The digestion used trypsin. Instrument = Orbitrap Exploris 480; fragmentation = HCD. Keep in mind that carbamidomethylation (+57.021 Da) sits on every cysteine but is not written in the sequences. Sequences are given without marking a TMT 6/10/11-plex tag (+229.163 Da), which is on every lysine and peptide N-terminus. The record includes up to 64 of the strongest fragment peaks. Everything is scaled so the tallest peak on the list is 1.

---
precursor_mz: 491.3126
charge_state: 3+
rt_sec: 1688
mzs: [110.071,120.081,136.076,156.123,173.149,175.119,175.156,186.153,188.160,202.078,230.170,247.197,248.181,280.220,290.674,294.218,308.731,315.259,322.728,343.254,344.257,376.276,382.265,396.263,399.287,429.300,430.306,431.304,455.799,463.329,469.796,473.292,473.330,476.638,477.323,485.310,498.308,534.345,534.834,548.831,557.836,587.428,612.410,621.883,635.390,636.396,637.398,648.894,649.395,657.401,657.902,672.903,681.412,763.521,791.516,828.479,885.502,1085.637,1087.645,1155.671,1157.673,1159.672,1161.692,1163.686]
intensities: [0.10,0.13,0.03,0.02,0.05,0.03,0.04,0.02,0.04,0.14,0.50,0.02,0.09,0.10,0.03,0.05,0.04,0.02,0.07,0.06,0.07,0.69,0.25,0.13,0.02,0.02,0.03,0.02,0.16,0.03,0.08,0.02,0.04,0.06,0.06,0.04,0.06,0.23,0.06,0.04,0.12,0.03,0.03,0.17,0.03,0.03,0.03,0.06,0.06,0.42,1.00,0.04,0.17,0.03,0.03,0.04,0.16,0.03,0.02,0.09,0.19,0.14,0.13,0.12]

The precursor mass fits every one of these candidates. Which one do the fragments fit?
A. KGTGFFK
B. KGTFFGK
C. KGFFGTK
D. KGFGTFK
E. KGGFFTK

Choose C, KGFFGTK.

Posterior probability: 0.99
Fragment ions: {"120.081": "immonium F", "230.170": "intact tag", "294.218": "b1++", "322.728": "b2++", "376.276": "y1", "396.263": "b3++", "469.796": "b4++", "477.323": "y2", "485.310": "precursor-H2O+++", "498.308": "b5++", "534.345": "y3", "548.831": "b6++", "587.428": "b1", "681.412": "y4", "763.521": "a3", "791.516": "b3", "828.479": "y5", "885.502": "y6"}